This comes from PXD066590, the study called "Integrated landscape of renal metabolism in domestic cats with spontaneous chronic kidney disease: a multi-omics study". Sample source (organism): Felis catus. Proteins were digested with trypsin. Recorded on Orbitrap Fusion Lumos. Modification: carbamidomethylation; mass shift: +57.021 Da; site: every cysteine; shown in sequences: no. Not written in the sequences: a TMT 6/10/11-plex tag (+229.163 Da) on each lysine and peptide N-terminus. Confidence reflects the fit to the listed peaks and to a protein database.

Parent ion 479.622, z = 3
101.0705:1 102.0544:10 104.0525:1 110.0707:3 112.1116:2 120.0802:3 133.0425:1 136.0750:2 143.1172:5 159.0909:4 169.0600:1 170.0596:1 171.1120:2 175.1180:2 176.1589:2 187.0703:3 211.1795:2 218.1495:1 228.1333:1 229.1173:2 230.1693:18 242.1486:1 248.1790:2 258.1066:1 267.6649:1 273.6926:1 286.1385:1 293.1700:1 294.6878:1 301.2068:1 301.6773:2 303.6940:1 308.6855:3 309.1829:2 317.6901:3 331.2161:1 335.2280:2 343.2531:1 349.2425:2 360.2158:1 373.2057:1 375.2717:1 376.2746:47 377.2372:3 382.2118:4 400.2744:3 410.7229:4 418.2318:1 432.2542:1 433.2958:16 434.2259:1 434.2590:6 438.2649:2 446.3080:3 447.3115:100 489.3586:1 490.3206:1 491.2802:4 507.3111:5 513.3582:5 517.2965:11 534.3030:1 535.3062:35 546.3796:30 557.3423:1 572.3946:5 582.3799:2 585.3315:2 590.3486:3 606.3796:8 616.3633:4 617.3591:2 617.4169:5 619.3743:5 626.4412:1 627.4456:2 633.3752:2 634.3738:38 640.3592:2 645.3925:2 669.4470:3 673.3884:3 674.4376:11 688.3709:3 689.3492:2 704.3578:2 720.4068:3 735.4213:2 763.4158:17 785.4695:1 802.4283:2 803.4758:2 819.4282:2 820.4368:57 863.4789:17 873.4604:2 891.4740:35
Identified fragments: y1 +K (376.2746), y2 +A (447.3115), y3 +V (546.3796), y3^2 (273.6926), y4 +A (617.4169), y5 +G (674.4376), y6 +E (803.4758), b1 +F (377.2372), b2 +G (434.2590), b3 +T (535.3062), b4 +V (634.3738), b5 +E (763.4158), b6 +G (820.4368), b7 +A (891.4740), y6-H2O (785.4695), b3-H2O (517.2965), b4-H2O (616.3633), b6-H2O (802.4283), b7-H2O (873.4604), a1 (349.2425), a3 (507.3111), a4 (606.3796), a5 (735.4213), a7 (863.4789), int AV-CO (143.1172), int EG-H2O (169.0600), int AV (171.1120), int EG (187.0703), int GAV (228.1333), int VE (229.1173), int AVA (242.1486), int EGA (258.1066), int VEG (286.1385), Imm-E (102.0544), Imm-F (120.0802), tag ion (230.1693)
Candidate sequences:
1) FGTVEGAVAK	high
Modified residues: only the fixed ones; Molecular formula: C60[13C]8H111N13[15N]2O18; Calculated monoisotopic mass: 1435.8441 Da; Intensity explained: 77%; Cleavages seen: 9 of 9; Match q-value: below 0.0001; From protein: Prostaglandin E synthase 2 (PTGES2, A0ABI7YMH3); Precursor neutral mass: 1435.844 Da; Order not shown by the fragments: none